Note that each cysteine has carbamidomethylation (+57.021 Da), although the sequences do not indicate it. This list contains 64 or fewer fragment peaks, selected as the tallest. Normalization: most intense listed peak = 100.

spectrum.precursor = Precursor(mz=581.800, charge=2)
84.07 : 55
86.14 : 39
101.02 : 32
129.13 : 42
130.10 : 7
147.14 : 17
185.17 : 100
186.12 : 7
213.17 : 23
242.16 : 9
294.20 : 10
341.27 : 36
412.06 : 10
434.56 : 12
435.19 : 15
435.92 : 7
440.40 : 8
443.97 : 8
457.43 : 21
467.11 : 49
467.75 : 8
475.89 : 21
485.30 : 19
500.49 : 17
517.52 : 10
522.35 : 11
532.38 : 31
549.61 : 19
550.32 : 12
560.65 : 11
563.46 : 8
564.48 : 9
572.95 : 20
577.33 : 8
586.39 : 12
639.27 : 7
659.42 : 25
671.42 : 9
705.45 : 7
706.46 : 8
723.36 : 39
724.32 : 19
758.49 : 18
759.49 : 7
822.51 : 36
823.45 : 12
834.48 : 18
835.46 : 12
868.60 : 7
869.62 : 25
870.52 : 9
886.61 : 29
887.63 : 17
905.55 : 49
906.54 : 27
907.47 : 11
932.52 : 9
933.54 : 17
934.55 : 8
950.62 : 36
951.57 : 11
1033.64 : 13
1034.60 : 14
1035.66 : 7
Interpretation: VIQVHEYM[+15.9949]K (almost certain, 99%)
Modified residues: oxidation on M8; Calculated mass: 1161.5852 Da; Matched intensity: 52%; Organism: Toxoplasma gondii; Measured neutral mass: 1161.585 Da; Order not shown by the fragments: none
Peak identities:
ion	m/z
y1	147.14
y2	294.20
y3	457.43
y4	586.39
y5	723.36
y6	822.51
y6++	412.06
y7	950.62
y7++	475.89
y8++	532.38
b2	213.17
b3	341.27
b4	440.40
b5	577.33
b6	706.46
b7	869.62
y1-H2O	129.13
y5-H2O	705.45
y7-H2O	932.52
y7-NH3	933.54
a2	185.17
precursor-H2O++	572.95
immonium L/I	86.14
y5 M+1	724.32
y6 M+1	823.45
b7 M+1	870.52
y7-NH3 M+1	934.55
y7 M+1	951.57

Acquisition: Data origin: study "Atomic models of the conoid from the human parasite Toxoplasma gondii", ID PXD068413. The sample was obtained from Toxoplasma gondii. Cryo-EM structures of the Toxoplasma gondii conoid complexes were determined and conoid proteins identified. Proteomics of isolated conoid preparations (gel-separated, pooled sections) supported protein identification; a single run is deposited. The proteins underwent trypsin digestion. The mass spectrometer was Orbitrap Eclipse. Fragment tolerance: 0.5 m/z.